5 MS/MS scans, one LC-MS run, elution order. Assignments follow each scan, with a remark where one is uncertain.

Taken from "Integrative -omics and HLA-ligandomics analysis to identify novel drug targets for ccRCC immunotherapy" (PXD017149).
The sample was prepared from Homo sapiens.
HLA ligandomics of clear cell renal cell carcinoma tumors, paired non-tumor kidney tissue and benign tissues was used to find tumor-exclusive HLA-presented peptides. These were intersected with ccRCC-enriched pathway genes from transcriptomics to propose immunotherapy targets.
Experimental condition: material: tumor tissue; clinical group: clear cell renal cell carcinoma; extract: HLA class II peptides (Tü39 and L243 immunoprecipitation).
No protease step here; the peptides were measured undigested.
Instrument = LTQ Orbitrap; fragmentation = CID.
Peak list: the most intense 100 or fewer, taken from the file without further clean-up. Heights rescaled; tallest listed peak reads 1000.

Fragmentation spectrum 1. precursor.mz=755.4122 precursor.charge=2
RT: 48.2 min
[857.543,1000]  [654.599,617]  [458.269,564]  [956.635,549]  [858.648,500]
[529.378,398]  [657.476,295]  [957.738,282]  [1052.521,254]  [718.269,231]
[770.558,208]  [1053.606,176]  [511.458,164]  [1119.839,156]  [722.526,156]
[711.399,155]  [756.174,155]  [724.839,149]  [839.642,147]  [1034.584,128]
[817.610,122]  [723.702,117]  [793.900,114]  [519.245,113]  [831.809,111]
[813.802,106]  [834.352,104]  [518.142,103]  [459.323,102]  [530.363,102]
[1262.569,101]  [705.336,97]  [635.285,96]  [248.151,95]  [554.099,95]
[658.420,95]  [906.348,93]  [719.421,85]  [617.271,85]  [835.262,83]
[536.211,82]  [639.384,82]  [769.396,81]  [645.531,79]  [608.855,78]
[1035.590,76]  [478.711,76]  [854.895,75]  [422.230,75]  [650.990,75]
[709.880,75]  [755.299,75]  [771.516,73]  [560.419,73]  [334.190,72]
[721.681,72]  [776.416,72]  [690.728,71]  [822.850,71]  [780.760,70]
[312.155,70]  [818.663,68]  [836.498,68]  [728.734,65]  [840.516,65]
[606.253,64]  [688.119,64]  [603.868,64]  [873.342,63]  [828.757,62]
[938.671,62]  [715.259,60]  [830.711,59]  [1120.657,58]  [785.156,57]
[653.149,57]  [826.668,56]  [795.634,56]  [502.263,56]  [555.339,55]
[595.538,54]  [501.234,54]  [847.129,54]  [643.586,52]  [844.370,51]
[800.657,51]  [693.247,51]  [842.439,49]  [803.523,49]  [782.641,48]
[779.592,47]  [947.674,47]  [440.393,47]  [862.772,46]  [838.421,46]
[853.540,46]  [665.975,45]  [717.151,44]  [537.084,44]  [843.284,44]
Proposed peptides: {"SDTSYVSLKAPLTK": "90%"}
Explained intensity: 18%
Bonds covered: 5 of 13
Protein match: C-reactive protein (CRP, P02741)
Position in protein: 33-46
Organism: Homo sapiens
Peak identities: [(857.543, "y8"), (956.635, "y9"), (1052.521, "b10"), (635.285, "b6-18"), (248.151, "y2"), (536.211, "b5-18"), (840.516, "y8-17"), (603.868, "y11^2")]

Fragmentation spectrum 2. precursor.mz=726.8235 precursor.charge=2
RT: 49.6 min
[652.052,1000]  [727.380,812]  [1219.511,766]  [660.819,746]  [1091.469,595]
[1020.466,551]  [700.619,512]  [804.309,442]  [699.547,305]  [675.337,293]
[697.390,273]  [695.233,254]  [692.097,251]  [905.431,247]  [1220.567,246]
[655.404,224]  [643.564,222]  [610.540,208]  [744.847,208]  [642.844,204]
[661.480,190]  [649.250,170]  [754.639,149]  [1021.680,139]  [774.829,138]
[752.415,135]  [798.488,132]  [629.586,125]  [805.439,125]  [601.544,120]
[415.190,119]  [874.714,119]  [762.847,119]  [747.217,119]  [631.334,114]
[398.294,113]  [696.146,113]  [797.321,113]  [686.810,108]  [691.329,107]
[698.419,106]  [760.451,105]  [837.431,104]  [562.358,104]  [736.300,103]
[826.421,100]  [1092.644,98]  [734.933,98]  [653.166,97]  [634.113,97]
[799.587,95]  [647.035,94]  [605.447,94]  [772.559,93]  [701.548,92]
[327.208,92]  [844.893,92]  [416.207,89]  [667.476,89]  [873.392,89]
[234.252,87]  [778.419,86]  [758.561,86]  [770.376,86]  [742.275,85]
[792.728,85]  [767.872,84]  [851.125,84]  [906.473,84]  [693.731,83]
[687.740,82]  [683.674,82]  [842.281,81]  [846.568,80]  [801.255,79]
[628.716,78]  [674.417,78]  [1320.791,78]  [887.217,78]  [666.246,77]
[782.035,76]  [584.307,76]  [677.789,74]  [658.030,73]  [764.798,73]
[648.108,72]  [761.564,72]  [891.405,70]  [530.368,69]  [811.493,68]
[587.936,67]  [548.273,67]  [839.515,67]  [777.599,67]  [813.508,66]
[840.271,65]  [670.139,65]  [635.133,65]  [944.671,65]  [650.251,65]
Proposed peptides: {"GGYFHIETDAQTN": "85%"}
Explained intensity: 22%
Bonds covered: 7 of 12
Protein match: Desmoglein-2 (DSG2, Q14126)
Position in protein: 318-330
Organism: Homo sapiens
Peak identities: [(1219.511, "b11"), (660.819, "b12^2"), (1091.469, "b10"), (1020.466, "b9"), (675.337, "b6"), (905.431, "b8"), (415.190, "y4-18"), (873.392, "y8-18"), (891.405, "y8")]

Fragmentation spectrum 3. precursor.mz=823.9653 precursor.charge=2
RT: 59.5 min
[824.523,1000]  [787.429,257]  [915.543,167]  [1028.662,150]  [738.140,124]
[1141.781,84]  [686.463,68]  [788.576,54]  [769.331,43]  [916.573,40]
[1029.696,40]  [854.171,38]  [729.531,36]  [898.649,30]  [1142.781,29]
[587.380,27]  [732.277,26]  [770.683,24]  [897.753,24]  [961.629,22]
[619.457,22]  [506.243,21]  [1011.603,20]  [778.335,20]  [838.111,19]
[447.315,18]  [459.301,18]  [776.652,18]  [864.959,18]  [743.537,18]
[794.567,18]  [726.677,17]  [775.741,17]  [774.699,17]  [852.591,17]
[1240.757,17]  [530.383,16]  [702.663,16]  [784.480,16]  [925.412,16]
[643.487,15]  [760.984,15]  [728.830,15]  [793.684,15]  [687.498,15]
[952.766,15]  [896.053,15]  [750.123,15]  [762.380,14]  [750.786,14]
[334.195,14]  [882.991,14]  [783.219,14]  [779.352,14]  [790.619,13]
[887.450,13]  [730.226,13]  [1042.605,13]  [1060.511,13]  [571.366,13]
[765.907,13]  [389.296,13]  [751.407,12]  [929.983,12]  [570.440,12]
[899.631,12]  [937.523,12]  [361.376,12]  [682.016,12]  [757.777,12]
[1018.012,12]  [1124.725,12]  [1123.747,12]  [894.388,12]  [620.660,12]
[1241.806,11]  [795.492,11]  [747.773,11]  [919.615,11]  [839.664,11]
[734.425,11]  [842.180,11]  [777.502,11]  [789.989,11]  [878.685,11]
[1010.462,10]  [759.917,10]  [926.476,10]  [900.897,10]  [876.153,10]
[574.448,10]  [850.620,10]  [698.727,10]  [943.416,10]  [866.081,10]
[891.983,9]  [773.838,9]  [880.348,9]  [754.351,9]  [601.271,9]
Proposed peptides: {"GDAYVILKTVQLRNG": "90%"}
Explained intensity: 21%
Bonds covered: 6 of 14
Peak identities: [(787.429, "y7"), (915.543, "y8"), (1028.662, "y9"), (506.243, "b5"), (1011.603, "y9-17"), (1240.757, "y11"), (1042.605, "b10-18"), (571.366, "y10^2"), (1124.725, "y10-17"), (1123.747, "y10-18"), (795.492, "y14^2")]

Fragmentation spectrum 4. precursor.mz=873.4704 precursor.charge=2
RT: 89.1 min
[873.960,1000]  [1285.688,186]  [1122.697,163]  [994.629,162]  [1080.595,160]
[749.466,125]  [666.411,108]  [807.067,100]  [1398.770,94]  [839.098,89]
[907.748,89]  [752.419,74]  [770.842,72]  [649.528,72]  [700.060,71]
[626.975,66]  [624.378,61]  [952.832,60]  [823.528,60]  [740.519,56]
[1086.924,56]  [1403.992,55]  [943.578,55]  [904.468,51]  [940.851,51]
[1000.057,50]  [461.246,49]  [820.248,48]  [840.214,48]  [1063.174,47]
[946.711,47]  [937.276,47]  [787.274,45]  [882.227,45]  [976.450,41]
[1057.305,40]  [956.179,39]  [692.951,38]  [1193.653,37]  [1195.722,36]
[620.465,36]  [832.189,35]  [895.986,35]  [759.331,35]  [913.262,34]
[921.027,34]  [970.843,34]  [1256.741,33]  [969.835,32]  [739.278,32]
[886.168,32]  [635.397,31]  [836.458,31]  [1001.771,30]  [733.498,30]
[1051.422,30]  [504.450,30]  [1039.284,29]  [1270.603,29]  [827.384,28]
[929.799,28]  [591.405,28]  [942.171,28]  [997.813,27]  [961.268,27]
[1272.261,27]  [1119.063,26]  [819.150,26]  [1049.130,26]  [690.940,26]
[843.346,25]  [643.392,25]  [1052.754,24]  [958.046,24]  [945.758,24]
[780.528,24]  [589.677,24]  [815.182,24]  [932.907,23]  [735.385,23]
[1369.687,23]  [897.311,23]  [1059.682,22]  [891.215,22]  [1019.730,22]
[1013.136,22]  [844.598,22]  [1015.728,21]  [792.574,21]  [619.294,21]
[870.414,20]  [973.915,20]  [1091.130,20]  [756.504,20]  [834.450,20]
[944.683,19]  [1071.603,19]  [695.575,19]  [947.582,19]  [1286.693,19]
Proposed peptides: {"DLNPLIKLSGAYLVDD": "70%"}
Peak identities: [(1285.688, "b12"), (1122.697, "b11"), (994.629, "b9"), (1080.595, "y10"), (749.466, "b14^2"), (666.411, "b6"), (1398.770, "b13"), (461.246, "y4"), (1193.653, "y11"), (690.940, "b13-18^2"), (643.392, "b12^2"), (1286.693, "b12 M+1")]

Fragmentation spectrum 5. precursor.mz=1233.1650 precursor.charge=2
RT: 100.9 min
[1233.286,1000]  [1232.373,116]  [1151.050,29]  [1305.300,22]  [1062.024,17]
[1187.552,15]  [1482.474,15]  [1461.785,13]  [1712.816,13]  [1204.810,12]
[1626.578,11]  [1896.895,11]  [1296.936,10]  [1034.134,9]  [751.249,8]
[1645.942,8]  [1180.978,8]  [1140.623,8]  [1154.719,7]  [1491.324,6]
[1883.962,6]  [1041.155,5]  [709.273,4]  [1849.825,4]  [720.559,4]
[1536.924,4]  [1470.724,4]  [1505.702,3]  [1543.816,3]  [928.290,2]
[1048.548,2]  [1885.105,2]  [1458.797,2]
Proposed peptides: no peptide assigned